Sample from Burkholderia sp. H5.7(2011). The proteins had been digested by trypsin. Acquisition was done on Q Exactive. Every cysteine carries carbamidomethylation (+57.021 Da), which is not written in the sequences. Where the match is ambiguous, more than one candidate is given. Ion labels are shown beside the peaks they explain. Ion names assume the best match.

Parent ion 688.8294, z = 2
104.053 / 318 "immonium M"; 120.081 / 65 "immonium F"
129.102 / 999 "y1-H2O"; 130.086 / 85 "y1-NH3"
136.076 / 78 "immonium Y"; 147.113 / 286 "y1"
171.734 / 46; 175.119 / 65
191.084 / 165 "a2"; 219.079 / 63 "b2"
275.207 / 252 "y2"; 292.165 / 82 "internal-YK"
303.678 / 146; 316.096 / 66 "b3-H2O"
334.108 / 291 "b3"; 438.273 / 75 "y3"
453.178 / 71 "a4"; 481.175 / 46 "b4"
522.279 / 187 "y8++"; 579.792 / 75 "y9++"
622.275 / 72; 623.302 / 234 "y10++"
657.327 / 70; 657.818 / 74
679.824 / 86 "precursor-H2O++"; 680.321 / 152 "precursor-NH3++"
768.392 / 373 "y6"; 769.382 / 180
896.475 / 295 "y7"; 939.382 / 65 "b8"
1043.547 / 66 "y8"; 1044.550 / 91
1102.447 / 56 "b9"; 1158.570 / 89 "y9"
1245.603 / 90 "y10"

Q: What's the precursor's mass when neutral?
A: 1375.644 Da, found by subtracting 1.00728 from the m/z and multiplying the difference by 2.

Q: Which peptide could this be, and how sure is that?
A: MSDFKSNEYKK
Estimated probability: 0.99

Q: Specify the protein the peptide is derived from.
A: Phosphoenolpyruvate synthase (WM16_15400, A0A107JFY2, Burkholderia ubonensis), residues 585 to 595 (not unique: other genes encoding it, 9).

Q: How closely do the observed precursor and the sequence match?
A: The calculated m/z comes out at 688.8294, for an error of 0.0 ppm.

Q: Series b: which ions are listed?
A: b2, b3, b4, b8 and b9.

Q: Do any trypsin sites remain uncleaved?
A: Count: 2. Location: after K5 and K10.